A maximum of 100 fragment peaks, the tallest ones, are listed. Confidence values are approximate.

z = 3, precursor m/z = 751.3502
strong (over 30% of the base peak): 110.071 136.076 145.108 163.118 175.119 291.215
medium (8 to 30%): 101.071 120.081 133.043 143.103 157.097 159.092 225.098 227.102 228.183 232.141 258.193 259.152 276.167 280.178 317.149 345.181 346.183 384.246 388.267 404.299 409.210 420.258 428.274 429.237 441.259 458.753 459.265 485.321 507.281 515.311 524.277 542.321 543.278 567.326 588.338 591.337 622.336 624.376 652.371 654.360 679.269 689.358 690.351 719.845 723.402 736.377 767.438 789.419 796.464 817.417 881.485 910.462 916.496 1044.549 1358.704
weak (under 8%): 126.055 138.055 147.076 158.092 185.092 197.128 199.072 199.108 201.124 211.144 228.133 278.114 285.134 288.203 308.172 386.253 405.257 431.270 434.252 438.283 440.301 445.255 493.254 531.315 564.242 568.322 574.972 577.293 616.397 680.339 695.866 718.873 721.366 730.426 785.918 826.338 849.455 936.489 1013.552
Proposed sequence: [iTRAQ4plex]-HFIM[Oxidation]QVVC[Carbamidomethyl]EATQC[Carbamidomethyl]PDTR (confidence 0.90)
Chemical formula: C91[13C]3H150N27[15N]O30S3 | Share of listed intensity explained: 23% | Backbone bonds with an ion: 6 of 16 | Protein match: Importin subunit beta-1 (Kpnb1, P70168) | Residues: 216-232 | Protein's organism: Mus musculus | Measured neutral mass: 2251.029 Da
Fragment assignments:
m/z 101.071: immonium Q
m/z 110.071: immonium H
m/z 120.081: immonium F
m/z 133.043: immonium C(cam)
m/z 145.108: cleaved tag
m/z 158.092: y1-NH3
m/z 175.119: y1
m/z 276.167: y2
m/z 345.181: b4^2+
m/z 409.210: b5^2+
m/z 429.237: b2
m/z 542.321: b3
m/z 689.358: b4
m/z 789.419: a5
m/z 817.417: b5

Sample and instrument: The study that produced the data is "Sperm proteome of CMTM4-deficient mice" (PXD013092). Sampled organism(s): Mus musculus. The peptides result from digestion with trypsin. Instrument of acquisition: Q Exactive.